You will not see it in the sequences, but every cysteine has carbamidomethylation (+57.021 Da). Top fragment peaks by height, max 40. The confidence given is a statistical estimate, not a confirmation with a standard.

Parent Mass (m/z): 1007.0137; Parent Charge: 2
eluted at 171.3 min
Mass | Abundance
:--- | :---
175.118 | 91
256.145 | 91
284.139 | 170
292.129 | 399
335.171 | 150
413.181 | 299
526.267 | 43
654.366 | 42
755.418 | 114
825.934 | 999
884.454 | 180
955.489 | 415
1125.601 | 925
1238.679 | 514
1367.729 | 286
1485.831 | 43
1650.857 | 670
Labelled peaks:
| m/z | ion |
|---|---|
| 175.118 | y1+ +R |
| 654.366 | y5+ |
| 755.418 | y6+ +T |
| 884.454 | y7+ +E |
| 955.489 | y8+ +A |
| 1125.601 | y10+ +GL |
| 1238.679 | y11+ +L |
| 1367.729 | y12+ +E |
| 1650.857 | y14+ +PW |
| 825.934 | y14++ |
| 292.129 | b3+ +YAG |
| 256.145 | internal-PW-CO |
| 284.139 | internal-PW |
| 413.181 | internal-PWE |
| 526.267 | internal-PWEL |
Match: YAGAPWELGLAETHQTLR
Confidence: 0.99
Other candidates: none found
Molecular formula: C91H137N25O27
Monoisotopic mass: 2012.0116 Da
Error: +0.6 ppm
Explained intensity: 96%
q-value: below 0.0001
From protein: Glutamate synthase [NADPH] large chain (gltB, Q88CV4)
Observed mass: 2012.013 Da

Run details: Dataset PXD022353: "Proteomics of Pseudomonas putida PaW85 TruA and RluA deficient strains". organism=Pseudomonas putida KT2440. The sample: strain: PaW85 (KT2440 isogenic); material: whole cells; genotype: truA deletion; medium: M9 glucose + casamino acids; time: mid-log phase. The protease here was trypsin. Note that the instrument was LTQ Orbitrap XL.